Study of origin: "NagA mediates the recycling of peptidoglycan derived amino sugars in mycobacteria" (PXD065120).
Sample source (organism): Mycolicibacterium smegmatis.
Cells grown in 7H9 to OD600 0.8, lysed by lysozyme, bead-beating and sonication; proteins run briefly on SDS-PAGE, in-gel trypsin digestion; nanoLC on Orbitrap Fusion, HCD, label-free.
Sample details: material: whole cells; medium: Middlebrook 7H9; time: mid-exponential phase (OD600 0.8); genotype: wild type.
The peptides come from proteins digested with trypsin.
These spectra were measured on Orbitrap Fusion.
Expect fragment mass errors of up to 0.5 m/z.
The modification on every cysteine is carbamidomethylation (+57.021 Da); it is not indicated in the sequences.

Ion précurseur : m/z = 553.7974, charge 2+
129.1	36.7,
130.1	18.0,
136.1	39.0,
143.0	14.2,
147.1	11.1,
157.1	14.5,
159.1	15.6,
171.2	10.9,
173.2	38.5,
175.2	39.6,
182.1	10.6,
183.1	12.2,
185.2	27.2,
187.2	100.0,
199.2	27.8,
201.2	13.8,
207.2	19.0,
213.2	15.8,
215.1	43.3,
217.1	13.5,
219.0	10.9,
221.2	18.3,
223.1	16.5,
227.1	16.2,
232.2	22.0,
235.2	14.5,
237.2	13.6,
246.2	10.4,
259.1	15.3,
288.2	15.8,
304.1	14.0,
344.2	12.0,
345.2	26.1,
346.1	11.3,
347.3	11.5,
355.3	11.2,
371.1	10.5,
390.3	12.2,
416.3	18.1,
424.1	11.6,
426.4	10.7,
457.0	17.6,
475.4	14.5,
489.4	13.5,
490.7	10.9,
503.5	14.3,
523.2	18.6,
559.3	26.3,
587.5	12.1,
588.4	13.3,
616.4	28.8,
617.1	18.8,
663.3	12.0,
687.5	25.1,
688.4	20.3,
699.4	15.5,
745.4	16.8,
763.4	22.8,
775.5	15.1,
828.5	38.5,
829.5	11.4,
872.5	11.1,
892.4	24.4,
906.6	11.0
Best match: TLEM[Oxidation]SLAGIR, probability 0.99
Formula: C46H83N13O16S | Monoisotopic mass: 1105.5801 Da | Intensity explained: 30% | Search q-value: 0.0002 | Protein match: Transcription-repair-coupling factor (mfd, A0R3C5) | Taxon: Mycolicibacterium smegmatis | Precursor neutral mass: 1105.580 Da
Ions assigned:
129.1	36.7 = ?,
130.1	18.0 = ?,
136.1	39.0 = ?,
143.0	14.2 = ?,
147.1	11.1 = ?,
157.1	14.5 = y(1)-H2O,
159.1	15.6 = ?,
171.2	10.9 = ?,
173.2	38.5 = ?,
175.2	39.6 = y(1),
182.1	10.6 = ?,
183.1	12.2 = ?,
185.2	27.2 = ?,
187.2	100.0 = a(2),
199.2	27.8 = ?,
201.2	13.8 = ?,
207.2	19.0 = ?,
213.2	15.8 = ?,
215.1	43.3 = b(2),
217.1	13.5 = ?,
219.0	10.9 = ?,
221.2	18.3 = ?,
223.1	16.5 = ?,
227.1	16.2 = ?,
232.2	22.0 = ?,
235.2	14.5 = ?,
237.2	13.6 = ?,
246.2	10.4 = ?,
259.1	15.3 = ?,
288.2	15.8 = y(2),
304.1	14.0 = ?,
344.2	12.0 = b(3),
345.2	26.1 = y(3),
346.1	11.3 = ?,
347.3	11.5 = ?,
355.3	11.2 = ?,
371.1	10.5 = ?,
390.3	12.2 = ?,
416.3	18.1 = y(4),
424.1	11.6 = ?,
426.4	10.7 = ?,
457.0	17.6 = ?,
475.4	14.5 = ?,
489.4	13.5 = ?,
490.7	10.9 = ?,
503.5	14.3 = y(9)^2+,
523.2	18.6 = ?,
559.3	26.3 = ?,
587.5	12.1 = ?,
588.4	13.3 = ?,
616.4	28.8 = y(6),
617.1	18.8 = ?,
663.3	12.0 = ?,
687.5	25.1 = ?,
688.4	20.3 = ?,
699.4	15.5 = ?,
745.4	16.8 = y(7)-H2O,
763.4	22.8 = y(7),
775.5	15.1 = ?,
828.5	38.5 = ?,
829.5	11.4 = ?,
872.5	11.1 = ?,
892.4	24.4 = y(8),
906.6	11.0 = ?